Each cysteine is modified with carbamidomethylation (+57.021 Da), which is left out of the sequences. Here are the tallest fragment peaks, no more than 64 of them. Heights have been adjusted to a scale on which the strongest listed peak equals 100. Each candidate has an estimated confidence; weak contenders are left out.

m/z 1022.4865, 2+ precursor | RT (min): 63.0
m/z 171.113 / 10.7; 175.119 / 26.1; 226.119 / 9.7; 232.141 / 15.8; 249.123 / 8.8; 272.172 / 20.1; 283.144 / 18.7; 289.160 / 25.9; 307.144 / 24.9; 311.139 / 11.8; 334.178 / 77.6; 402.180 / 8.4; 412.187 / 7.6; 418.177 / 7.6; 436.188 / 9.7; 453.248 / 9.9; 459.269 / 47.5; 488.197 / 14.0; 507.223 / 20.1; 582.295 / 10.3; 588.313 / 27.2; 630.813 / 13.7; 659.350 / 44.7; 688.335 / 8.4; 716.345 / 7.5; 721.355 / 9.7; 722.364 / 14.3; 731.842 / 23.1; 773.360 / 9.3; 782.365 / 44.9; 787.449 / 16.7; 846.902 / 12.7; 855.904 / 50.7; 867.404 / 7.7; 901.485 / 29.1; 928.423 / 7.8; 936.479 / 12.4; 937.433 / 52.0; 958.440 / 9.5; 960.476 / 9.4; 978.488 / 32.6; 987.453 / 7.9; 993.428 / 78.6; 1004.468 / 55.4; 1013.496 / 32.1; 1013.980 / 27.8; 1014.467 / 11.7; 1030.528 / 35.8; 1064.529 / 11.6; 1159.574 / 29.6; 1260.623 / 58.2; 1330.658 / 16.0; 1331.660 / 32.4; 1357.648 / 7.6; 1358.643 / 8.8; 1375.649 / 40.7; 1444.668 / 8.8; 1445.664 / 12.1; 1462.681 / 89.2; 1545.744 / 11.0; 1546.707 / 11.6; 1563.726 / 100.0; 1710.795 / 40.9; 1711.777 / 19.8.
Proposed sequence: GLYFTSDTEENKAEGLNR - confident, 99%
Mods: none
Elemental formula: C87H134N24O33
Intensity explained: 67%
Backbone bonds with an ion: 15 of 17
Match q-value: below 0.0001
Labelled peaks:
m/z 171.113 / 10.7 <b2>; 175.119 / 26.1 <y1>; 226.119 / 9.7 <n/a>; 232.141 / 15.8 <n/a>; 249.123 / 8.8 <internal-FT>; 272.172 / 20.1 <n/a>; 283.144 / 18.7 <internal-YF-CO>; 289.160 / 25.9 <y2>; 307.144 / 24.9 <n/a>; 311.139 / 11.8 <internal-YF>; 334.178 / 77.6 <b3>; 402.180 / 8.4 <n/a>; 412.187 / 7.6 <internal-YFT>; 418.177 / 7.6 <n/a>; 436.188 / 9.7 <n/a>; 453.248 / 9.9 <n/a>; 459.269 / 47.5 <y4>; 488.197 / 14.0 <n/a>; 507.223 / 20.1 <n/a>; 582.295 / 10.3 <b5>; 588.313 / 27.2 <y5>; 630.813 / 13.7 <y11²⁺>; 659.350 / 44.7 <y6>; 688.335 / 8.4 <y12²⁺>; 716.345 / 7.5 <n/a>; 721.355 / 9.7 <n/a>; 722.364 / 14.3 <n/a>; 731.842 / 23.1 <y13²⁺>; 773.360 / 9.3 <y14-H2O²⁺>; 782.365 / 44.9 <y14²⁺>; 787.449 / 16.7 <y7>; 846.902 / 12.7 <y15-H2O²⁺>; 855.904 / 50.7 <y15²⁺>; 867.404 / 7.7 <n/a>; 901.485 / 29.1 <y8>; 928.423 / 7.8 <y16-H2O²⁺>; 936.479 / 12.4 <n/a>; 937.433 / 52.0 <y16²⁺>; 958.440 / 9.5 <n/a>; 960.476 / 9.4 <n/a>; 978.488 / 32.6 <n/a>; 987.453 / 7.9 <n/a>; 993.428 / 78.6 <n/a>; 1004.468 / 55.4 <n/a>; 1013.496 / 32.1 <n/a>; 1013.980 / 27.8 <precursor-NH3²⁺>; 1014.467 / 11.7 <n/a>; 1030.528 / 35.8 <y9>; 1064.529 / 11.6 <n/a>; 1159.574 / 29.6 <y10>; 1260.623 / 58.2 <y11>; 1330.658 / 16.0 <n/a>; 1331.660 / 32.4 <n/a>; 1357.648 / 7.6 <y12-H2O>; 1358.643 / 8.8 <y12-H2O M+1>; 1375.649 / 40.7 <y12>; 1444.668 / 8.8 <y13-H2O>; 1445.664 / 12.1 <y13-NH3>; 1462.681 / 89.2 <y13>; 1545.744 / 11.0 <n/a>; 1546.707 / 11.6 <y14-NH3>; 1563.726 / 100.0 <y14>; 1710.795 / 40.9 <y15>; 1711.777 / 19.8 <n/a>.

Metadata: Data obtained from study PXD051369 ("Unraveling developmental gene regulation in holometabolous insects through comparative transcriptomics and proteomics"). Organism(s): Bombyx mori. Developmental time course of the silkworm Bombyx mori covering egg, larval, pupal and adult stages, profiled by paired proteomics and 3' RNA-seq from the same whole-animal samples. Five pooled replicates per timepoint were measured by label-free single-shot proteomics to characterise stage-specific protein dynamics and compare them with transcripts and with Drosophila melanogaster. Sample conditions: material: whole animal; time: pupa, day 3 post-pupation; stage: pupa. The digest was prepared with trypsin. These are HCD spectra acquired on Orbitrap Exploris 480.